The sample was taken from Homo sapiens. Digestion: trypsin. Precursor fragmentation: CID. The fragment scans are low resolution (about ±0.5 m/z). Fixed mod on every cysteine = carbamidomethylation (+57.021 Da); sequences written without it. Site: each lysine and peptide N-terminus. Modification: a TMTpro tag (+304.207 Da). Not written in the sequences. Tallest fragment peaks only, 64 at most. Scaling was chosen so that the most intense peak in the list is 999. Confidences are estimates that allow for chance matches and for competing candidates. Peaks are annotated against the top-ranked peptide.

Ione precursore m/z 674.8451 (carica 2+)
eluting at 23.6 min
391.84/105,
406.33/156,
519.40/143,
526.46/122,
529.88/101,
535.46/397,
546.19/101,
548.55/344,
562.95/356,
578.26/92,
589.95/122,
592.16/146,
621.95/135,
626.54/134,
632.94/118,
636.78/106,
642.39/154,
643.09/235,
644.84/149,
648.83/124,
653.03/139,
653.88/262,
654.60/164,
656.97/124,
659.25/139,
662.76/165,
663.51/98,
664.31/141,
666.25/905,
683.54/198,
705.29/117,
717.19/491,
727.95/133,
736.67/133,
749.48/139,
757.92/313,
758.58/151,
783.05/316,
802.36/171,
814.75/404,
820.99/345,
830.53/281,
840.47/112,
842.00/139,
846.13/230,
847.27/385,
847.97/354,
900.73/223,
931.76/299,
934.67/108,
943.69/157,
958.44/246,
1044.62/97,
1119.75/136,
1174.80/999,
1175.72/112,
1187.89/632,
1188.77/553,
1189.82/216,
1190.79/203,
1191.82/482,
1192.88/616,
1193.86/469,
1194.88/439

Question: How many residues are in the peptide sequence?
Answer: Peptide length = 8 residues.

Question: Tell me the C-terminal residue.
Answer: Arginine, i.e. R.

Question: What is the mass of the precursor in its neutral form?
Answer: That works out to 1347.676 Da: (m/z − 1.00728) × 2.

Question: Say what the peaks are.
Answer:
ion	m/z
y4	519.40
y7 +YNF	943.69
b1 +T	406.33
b3 +YN	683.54
b4 +F	830.53
b5 +T	931.76
b7 +QD	1174.80
b7 isotope	1175.72

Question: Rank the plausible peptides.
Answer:
* TYNFTQDR [highly likely]

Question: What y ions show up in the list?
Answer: y4 and y7.

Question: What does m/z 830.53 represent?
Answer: Identity of m/z 830.53: b4 - the first 4 residues (TYNF), charge 1+.

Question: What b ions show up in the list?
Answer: b1, b3, b4, b5 and b7.

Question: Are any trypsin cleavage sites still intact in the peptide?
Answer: None were missed.